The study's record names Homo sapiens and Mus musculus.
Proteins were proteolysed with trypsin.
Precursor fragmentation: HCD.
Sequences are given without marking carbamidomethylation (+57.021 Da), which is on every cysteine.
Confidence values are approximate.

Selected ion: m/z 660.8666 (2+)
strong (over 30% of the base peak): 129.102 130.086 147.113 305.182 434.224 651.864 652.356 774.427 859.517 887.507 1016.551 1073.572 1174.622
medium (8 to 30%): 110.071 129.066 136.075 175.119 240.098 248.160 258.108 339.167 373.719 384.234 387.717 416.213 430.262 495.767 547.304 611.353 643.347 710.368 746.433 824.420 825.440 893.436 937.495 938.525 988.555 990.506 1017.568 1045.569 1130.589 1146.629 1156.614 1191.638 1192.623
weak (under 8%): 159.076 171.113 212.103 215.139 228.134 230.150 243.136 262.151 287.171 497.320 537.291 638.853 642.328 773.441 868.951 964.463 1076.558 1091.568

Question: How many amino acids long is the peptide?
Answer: It has 11 residues.

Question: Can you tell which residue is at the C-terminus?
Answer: Lysine, symbol K.

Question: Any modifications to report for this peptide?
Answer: No modification to report.

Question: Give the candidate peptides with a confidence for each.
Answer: LNRLNYIEGTK [0.99]

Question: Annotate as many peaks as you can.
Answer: 129.102 y1-18, 130.086 y1-17, 136.075 immonium Y, 147.113 y1, 159.076 GT internal, 215.139 IE-28 internal, 228.134 b2, 230.150 y2-18, 243.136 IE internal, 248.160 y2, 287.171 y3-18, 305.182 y3, 384.234 b3, 387.717 b6^2+, 416.213 y4-18, 434.224 y4, 497.320 b4, 537.291 b9^2+, 547.304 y5, 651.864 p-18^2+, 652.356 p-17^2+, 710.368 y6, 746.433 a6, 774.427 b6, 824.420 y7, 859.517 a7, 887.507 b7, 937.495 y8, 988.555 a8, 1016.551 b8, 1073.572 b9, 1076.558 y9-17, 1146.629 a10, 1156.614 b10-18, 1174.622 b10

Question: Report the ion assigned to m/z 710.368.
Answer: Identity of m/z 710.368: y6 - the last 6 residues (YIEGTK), charge 1+.

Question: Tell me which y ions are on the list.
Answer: y1, y2, y3, y4, y5, y6, y7 and y8.